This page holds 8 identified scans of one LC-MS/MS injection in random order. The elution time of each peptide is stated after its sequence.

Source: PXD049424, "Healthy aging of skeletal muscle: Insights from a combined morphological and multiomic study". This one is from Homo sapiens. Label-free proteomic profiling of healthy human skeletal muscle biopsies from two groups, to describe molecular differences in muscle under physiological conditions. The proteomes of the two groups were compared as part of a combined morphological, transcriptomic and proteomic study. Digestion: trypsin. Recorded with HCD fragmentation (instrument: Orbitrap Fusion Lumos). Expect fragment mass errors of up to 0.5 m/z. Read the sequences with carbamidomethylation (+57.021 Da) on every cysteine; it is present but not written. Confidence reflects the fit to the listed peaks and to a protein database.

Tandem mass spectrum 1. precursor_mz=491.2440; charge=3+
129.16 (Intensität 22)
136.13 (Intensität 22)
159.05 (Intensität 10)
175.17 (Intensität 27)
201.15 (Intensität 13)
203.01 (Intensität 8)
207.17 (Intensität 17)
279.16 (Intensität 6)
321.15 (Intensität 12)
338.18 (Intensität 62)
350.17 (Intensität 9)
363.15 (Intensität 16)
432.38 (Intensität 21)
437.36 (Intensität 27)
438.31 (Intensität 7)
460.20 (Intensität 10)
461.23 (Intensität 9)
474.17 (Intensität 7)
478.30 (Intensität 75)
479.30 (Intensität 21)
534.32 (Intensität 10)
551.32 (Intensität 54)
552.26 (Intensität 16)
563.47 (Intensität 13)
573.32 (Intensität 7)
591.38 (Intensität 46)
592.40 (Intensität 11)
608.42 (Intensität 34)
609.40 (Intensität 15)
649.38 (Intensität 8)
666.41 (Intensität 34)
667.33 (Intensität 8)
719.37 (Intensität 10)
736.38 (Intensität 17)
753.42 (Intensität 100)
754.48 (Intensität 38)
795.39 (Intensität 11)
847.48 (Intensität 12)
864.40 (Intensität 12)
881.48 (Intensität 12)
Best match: KAYDLQSDNVYR
Match confidence: confident
Other candidates: none
Assigned peaks: 753.42 = y6; 478.30 = b4; 338.18 = y2; 551.32 = y4; 591.38 = b5; 754.48 = y6 iso1; 666.41 = y5; 437.36 = y3; 175.17 = y1; 136.13 = Y immonium; 432.38 = y7-18^2; 479.30 = b4 iso1; 736.38 = y6-17; 552.26 = y4 iso1; 363.15 = b3; 864.40 = y7-17; 881.48 = y7; 321.15 = y2-17; 592.40 = b5 iso1; 719.37 = b6; 460.20 = b4-18; 534.32 = y4-17; 649.38 = b11^2 or y5-17; 667.33 = y5 iso1; 573.32 = b5-18; 438.31 = y3 iso1
RT (min): 20.5

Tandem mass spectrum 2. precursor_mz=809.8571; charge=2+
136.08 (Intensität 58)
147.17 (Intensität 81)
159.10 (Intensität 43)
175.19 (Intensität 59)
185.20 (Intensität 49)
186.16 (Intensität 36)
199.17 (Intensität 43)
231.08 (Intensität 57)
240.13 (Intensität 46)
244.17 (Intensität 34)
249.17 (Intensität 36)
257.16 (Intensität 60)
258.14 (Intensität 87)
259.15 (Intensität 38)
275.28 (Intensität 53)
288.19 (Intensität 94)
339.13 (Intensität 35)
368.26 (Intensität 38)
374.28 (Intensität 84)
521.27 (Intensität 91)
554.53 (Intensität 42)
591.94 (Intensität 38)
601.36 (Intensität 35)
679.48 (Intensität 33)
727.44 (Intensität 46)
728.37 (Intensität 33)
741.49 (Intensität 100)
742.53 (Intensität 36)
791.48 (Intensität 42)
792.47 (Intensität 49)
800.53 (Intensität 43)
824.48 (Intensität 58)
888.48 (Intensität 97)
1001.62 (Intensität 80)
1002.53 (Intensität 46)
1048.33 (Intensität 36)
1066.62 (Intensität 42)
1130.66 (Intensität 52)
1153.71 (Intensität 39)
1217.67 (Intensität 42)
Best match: DDGNSEIM[Oxidation]GYFVQK
Match confidence: confident
Other candidates: none
Assigned peaks: 741.49 = y6; 888.48 = y7; 288.19 = b3; 521.27 = y4; 374.28 = y3; 147.17 = y1; 1001.62 = y8; 136.08 = Y immonium; 231.08 = b2; 275.28 = y2; 1130.66 = y9; 1002.53 = y8 iso1; 1217.67 = y10; 742.53 = y6 iso1
RT (min): 48.4

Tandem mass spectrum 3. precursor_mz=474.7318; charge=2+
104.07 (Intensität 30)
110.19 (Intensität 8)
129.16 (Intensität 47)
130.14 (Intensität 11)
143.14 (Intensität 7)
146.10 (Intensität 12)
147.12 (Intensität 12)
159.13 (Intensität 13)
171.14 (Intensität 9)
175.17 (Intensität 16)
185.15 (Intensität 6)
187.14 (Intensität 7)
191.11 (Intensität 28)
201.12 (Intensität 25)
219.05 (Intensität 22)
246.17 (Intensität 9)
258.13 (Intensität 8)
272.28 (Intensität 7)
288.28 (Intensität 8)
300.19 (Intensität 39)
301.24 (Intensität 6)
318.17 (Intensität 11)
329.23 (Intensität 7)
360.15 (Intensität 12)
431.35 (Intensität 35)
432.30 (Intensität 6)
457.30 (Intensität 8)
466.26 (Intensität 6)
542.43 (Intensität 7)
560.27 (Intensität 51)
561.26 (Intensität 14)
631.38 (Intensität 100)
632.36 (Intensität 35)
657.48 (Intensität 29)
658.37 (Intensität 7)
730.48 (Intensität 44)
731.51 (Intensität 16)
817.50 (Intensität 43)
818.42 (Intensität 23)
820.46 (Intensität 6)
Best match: MSVAEAQGR
Match confidence: confident
Other candidates: none
Assigned peaks: 631.38 = y6; 560.27 = y5; 730.48 = y7; 817.50 = y8; 300.19 = b3-18; 431.35 = y4; 632.36 = y6 iso1; 191.11 = a2; 201.12 = b2-18; 818.42 = y8 iso1; 219.05 = b2; 175.17 = y1; 731.51 = y7 iso1; 561.26 = y5 iso1; 360.15 = y3; 318.17 = b3; 542.43 = y5-18; 432.30 = y4 iso1
RT (min): 8.4

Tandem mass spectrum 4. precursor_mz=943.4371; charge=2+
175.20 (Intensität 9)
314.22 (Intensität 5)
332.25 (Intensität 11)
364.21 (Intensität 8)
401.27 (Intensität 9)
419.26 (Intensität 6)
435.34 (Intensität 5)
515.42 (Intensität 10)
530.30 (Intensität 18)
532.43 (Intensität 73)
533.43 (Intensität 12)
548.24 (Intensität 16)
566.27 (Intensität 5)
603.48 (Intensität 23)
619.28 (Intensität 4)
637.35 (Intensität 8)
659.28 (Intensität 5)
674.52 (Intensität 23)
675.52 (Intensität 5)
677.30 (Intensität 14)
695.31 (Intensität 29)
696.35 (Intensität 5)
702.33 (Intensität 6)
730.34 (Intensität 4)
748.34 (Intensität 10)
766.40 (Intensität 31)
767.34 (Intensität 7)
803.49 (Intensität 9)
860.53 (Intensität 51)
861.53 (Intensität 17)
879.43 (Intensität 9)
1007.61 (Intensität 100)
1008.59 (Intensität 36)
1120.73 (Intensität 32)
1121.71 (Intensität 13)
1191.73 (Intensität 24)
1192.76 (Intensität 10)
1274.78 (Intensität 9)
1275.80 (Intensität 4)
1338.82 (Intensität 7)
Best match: [Acetyl]-SSDSEM[Oxidation]AIFGEAAPFLR
Match confidence: confident
Other candidates: none
Assigned peaks: 1007.61 = y9; 532.43 = y4; 860.53 = y8; 1008.59 = y9 iso1; 1120.73 = y10; 766.40 = b7; 695.31 = b6; 1191.73 = y11; 603.48 = y5; 674.52 = y6; 530.30 = b5-18; 861.53 = y8 iso1; 548.24 = b5; 677.30 = b6-18; 1121.71 = y10 iso1; 533.43 = y4 iso1; 332.25 = b3; 748.34 = b7-18; 1192.76 = y11 iso1; 515.42 = y4-17; 175.20 = y1; 401.27 = b4-18; 803.49 = y7; 879.43 = b8; 1338.82 = y12; 767.34 = b7 iso1; 419.26 = b4; 314.22 = b3-18; 435.34 = y3; 696.35 = b6 iso1; 675.52 = y6 iso1
RT (min): 93.5

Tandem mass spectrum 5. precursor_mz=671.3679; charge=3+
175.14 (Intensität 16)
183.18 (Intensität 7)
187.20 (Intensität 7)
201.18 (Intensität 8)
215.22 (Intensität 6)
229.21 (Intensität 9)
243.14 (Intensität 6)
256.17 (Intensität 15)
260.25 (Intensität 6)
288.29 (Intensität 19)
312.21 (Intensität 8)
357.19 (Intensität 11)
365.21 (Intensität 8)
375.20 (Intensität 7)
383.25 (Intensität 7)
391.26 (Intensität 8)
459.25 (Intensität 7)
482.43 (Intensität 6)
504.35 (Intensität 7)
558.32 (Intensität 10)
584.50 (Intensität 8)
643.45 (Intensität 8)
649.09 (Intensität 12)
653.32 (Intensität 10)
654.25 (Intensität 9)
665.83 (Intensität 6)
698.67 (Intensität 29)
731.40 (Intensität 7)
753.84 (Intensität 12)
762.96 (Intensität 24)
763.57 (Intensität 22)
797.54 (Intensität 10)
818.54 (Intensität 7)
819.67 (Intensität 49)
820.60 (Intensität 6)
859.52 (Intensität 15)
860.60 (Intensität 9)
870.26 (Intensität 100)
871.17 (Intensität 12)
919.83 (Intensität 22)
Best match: SSVTLEVELTRPWPELR
Match confidence: confident
Other candidates: none
Assigned peaks: 870.26 = y14^2; 819.67 = y13^2; 698.67 = y11^2; 762.96 = y12^2; 919.83 = y15^2 or b16^2; 288.29 = y2; 175.14 = y1 or b2; 256.17 = b3-18; 649.09 = y10^2; 357.19 = b4-18; 797.54 = y6; 584.50 = y9^2; 375.20 = b4
RT (min): 68.0

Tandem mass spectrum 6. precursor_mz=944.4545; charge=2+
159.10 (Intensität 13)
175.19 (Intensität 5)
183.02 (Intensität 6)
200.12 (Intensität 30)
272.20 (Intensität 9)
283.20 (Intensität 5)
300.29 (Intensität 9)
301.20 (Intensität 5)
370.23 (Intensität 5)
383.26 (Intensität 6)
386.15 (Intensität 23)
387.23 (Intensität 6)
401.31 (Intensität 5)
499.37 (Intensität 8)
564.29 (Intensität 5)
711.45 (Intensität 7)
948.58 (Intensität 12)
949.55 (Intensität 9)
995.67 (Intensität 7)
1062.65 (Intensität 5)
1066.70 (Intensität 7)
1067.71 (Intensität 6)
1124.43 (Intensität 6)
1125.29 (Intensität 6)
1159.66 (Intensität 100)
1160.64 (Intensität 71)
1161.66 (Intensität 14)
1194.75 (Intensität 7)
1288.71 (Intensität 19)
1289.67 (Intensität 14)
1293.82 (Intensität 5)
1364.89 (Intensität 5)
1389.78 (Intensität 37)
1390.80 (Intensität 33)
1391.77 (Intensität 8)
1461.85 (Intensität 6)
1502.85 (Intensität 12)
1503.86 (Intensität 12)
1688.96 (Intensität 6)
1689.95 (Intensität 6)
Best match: AQWLTEPNPSAEELFR
Match confidence: fairly confident
Other candidates: none
Assigned peaks: 1159.66 = y10; 1160.64 = y10 iso1; 1389.78 = y12; 1390.80 = y12 iso1; 200.12 = b2; 386.15 = b3; 1288.71 = y11; 1289.67 = y11 iso1; 159.10 = W immonium; 948.58 = y8; 1503.86 = y13 iso1; 1502.85 = y13; 949.55 = y8 iso1; 499.37 = b4; 711.45 = b6-18; 183.02 = b2-17; 1689.95 = y14 iso1; 1688.96 = y14; 387.23 = b3 iso1; 564.29 = y4; 1062.65 = y9; 175.19 = y1
RT (min): 68.3

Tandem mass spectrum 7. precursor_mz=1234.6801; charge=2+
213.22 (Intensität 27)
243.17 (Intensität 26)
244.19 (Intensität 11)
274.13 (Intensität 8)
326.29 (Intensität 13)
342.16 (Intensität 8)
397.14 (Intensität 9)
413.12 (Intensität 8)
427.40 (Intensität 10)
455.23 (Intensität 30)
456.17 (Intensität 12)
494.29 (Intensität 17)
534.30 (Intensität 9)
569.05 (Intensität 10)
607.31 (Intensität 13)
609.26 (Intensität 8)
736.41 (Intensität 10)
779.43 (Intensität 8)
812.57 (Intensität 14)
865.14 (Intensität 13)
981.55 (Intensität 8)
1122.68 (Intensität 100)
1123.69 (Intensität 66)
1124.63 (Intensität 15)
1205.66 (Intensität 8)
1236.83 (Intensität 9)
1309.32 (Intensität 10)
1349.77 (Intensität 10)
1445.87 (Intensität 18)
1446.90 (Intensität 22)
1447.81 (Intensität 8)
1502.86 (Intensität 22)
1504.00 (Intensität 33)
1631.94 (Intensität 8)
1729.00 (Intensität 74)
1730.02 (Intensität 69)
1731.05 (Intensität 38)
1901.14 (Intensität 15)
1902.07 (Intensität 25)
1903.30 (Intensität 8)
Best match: LVLEIGDPEGPLLPYQAEFLVR
Match confidence: confident
Other candidates: none
Assigned peaks: 1122.68 = y9; 1729.00 = y15; 1730.02 = y15 iso1; 1123.69 = y9 iso1; 455.23 = b4; 213.22 = b2; 1502.86 = y13; 1445.87 = y12; 1901.14 = y17; 607.31 = b6-18; 326.29 = b3; 865.14 = y15^2; 456.17 = b4 iso1; 427.40 = a4; 534.30 = y4; 274.13 = y2; 1631.94 = y14; 1205.66 = a12
RT (min): 102.1

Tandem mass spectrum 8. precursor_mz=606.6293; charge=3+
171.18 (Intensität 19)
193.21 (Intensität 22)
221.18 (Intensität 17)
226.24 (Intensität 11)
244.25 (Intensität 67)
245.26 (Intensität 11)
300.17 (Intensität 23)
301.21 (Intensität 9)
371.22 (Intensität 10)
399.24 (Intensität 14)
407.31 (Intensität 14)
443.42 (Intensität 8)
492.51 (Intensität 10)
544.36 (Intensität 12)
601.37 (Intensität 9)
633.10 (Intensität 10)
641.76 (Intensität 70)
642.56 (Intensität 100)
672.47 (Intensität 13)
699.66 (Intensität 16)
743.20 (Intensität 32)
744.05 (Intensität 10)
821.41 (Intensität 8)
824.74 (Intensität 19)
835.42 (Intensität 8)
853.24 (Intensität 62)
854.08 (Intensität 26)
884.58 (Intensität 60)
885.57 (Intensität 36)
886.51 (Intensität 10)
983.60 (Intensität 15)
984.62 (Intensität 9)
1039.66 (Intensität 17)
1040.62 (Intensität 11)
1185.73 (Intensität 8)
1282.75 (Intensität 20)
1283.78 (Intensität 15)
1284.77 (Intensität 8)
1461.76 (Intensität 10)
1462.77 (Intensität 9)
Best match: IGYSDPSDVPDKHYPK
Match confidence: confident
Other candidates: none
Assigned peaks: 641.76 = y11^2; 244.25 = y2; 853.24 = y15^2; 884.58 = y7; 885.57 = y7 iso1; 743.20 = y13^2; 1282.75 = y11; 824.74 = y14^2; 171.18 = b2; 699.66 = y12^2; 983.60 = y8; 1283.78 = y11 iso1; 407.31 = y3; 672.47 = y5; 544.36 = y4; 226.24 = y2-18; 633.10 = y11-18^2; 492.51 = y8^2; 984.62 = y8 iso1; 1185.73 = y10; 835.42 = b8
RT (min): 20.4